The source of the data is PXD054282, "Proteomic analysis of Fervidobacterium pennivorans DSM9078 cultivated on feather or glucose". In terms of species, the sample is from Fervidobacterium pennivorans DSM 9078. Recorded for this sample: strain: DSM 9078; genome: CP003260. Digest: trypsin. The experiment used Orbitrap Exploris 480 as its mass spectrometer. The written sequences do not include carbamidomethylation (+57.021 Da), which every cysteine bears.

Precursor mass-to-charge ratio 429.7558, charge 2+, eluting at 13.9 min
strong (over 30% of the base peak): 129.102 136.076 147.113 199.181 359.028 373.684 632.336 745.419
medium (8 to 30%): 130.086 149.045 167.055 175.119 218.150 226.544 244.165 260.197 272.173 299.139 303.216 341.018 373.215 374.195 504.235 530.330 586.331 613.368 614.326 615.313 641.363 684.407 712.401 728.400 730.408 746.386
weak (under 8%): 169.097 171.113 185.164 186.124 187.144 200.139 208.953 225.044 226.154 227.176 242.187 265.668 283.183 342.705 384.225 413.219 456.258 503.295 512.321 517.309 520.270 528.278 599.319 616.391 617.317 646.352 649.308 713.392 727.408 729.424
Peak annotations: {"129.102": "y1-H2O", "130.086": "y1-NH3", "147.113": "y1", "199.181": "a2", "200.139": "y2-H2O", "218.150": "y2", "227.176": "b2", "373.215": "y6++", "503.295": "y4", "512.321": "b4", "528.278": "internal-IERE", "613.368": "a5", "614.326": "y5-H2O", "615.313": "y5-NH3", "632.336": "y5", "641.363": "b5", "684.407": "a6", "712.401": "b6", "727.408": "y6-H2O", "728.400": "y6-NH3", "745.419": "y6"}
Proposed sequence: LIEREAK
Posterior probability: 0.99
Modified residues: none
Elemental formula: C37H67N11O12
Precursor error: -0.0 ppm
Share of listed intensity explained: 49%
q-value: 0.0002
From protein: Mismatch repair ATPase (MutS family) (Ferpe_0544, H9UAY9)
Protein positions: 61-67
Precursor neutral mass: 857.497 Da
Order not shown by the fragments: none